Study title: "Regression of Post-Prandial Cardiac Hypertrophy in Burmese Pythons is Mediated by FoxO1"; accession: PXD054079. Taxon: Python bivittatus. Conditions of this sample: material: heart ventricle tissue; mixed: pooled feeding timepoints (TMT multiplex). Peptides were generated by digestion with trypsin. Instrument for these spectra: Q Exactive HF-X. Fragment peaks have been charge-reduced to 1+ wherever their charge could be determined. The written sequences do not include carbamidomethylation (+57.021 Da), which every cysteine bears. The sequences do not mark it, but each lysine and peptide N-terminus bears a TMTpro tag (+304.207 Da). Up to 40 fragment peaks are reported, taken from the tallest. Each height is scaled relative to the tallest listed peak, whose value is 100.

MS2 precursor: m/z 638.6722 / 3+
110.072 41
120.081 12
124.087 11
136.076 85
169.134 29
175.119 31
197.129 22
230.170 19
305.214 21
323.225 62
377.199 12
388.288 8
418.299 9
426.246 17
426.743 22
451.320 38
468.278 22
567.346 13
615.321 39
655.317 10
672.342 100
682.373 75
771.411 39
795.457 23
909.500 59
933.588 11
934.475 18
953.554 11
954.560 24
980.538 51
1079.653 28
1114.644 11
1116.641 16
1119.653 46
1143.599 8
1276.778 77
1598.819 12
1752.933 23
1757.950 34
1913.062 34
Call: YVDLGGAYVGPTQNR 99%
Chemical formula: C79[13C]7H133N21[15N]2O26; Theoretical neutral mass: 1912.9968 Da; Mass error: -1.0 ppm; Share of listed intensity explained: 49%; Bond coverage: 10 of 14; From protein: Amine oxidase [flavin-containing] B (LOC103052842, A0A9F2R2R0); Location: 56-70
Assigned peaks: Imm-Y (136.076) | y1 (175.119) | cleaved tag (305.214) | b1 (468.278) | b2 (567.346) | y5 (615.321) | y6-NH3 (655.317) | y6 (672.342) | b3 (682.373) | y7 (771.411) | b4 (795.457) | b6 (909.500) | y8 (934.475) | b7 (980.538) | b8 (1143.599)